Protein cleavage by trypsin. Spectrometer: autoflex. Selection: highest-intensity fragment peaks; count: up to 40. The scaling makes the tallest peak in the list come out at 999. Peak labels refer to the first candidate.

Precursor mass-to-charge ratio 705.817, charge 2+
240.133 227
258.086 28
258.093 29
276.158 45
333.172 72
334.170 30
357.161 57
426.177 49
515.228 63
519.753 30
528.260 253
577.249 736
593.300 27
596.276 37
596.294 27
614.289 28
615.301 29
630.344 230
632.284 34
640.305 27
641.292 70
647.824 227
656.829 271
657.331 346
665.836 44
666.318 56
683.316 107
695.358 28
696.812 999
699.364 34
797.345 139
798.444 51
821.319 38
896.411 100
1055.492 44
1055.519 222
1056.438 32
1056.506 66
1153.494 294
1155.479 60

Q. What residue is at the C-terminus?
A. That is lysine (K).

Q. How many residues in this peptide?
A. The peptide is 12 residues long.

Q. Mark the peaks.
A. 276.158 -> y2 +EK | 333.172 -> y3 +G | 630.344 -> y6 +PTV | 797.345 -> y7 +S[+79.9663] | 896.411 -> y8 +V | 1056.438 -> y9 +C[+57.0215] | 1153.494 -> y10 +P | 577.249 -> y10^2 | 641.292 -> y11^2 +K | 515.228 -> b4 | 614.289 -> b5 +V | 699.364 -> y7-98 | 798.444 -> y8-98 | 1055.519 -> y10-98 | 528.260 -> y10-98^2 | 632.284 -> y11-18^2 | 240.133 -> b2-18 | 596.294 -> b5-18 | 683.316 -> b6-98 | 656.829 -> precursor-98^2 | 696.812 -> precursor-18^2 | 357.161 -> PC[+57.0215]V internal | 657.331 -> precursor-98^2 M+1

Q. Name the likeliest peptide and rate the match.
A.
  EKPC[+57.0215]VS[+79.9663]PTVGEK | 99%